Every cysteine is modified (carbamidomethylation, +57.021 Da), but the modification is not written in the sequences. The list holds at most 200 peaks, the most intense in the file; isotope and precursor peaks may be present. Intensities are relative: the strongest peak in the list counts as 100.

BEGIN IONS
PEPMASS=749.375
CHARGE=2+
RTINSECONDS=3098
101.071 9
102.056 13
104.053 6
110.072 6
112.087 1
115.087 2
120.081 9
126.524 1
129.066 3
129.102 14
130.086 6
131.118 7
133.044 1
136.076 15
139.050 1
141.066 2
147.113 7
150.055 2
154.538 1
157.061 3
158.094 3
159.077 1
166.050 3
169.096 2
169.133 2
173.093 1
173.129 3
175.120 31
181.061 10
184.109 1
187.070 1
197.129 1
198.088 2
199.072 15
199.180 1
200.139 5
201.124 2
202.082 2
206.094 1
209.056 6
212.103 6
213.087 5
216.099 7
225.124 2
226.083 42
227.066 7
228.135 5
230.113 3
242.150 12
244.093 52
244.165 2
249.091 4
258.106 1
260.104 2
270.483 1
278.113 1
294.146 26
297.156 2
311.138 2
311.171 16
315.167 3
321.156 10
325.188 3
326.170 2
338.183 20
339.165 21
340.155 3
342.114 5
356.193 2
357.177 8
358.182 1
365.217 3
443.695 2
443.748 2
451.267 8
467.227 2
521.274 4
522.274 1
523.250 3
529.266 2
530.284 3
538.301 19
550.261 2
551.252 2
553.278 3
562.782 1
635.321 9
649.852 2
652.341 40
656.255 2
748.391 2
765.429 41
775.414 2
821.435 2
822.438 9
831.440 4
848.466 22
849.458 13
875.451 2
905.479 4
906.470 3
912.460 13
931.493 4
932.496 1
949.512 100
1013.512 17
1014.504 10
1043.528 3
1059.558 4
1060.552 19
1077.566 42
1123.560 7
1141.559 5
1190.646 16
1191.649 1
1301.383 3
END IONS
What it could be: {"ENLQTM(+15.99)LNSLYR": 0.99}
Mods: oxidation on M6
Formula: C63H104N18O22S
Explained intensity: 67%
Cleavages seen: 10 of 11
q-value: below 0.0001
Order not fixed by the main ion series: E1-N2
Explained peaks: 101.071 immonium Q, 102.056 a1, 104.053 immonium M, 112.087 immonium R-NH3, 136.076 immonium Y, 158.094 y1-NH3, 173.129 internal SL-CO, 175.120 y1, 200.139 internal NL-CO, 201.124 internal SL, 202.082 internal NS, 212.103 internal QT-H2O, 216.099 a2, 226.083 b2-H2O, 227.066 b2-NH3, 228.135 internal NL, 230.113 internal QT, 242.150 internal LQ, 244.093 b2, 249.091 internal TM(+15.99), 297.156 internal LNS-H2O, 315.167 internal LNS, 321.156 y2-NH3, 338.183 y2, 339.165 b3-H2O, 340.155 b3-NH3, 356.193 internal NLQ, 357.177 b3, 358.182 b3 13C, 451.267 y3, 467.227 b4-H2O, 521.274 y4-NH3, 522.274 y4-NH3 13C, 538.301 y4, 562.782 y9-NH3^2, 635.321 y5-NH3, 652.341 y5, 765.429 y6, 848.466 y7-CH4SO, 912.460 y7, 949.512 y8-CH4SO, 1013.512 y8, 1077.566 y9-CH4SO, 1123.560 y9-H2O, 1141.559 y9

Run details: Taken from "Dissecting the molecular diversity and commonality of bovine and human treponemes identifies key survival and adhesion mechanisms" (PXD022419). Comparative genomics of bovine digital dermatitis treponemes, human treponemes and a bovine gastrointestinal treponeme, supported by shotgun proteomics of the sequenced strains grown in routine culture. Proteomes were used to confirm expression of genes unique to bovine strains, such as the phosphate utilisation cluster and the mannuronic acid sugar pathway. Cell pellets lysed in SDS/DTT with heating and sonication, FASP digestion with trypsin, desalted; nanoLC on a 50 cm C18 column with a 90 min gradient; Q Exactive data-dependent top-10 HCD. Recorded for this sample: material: cell pellet. Digestion: trypsin. Run on Q Exactive.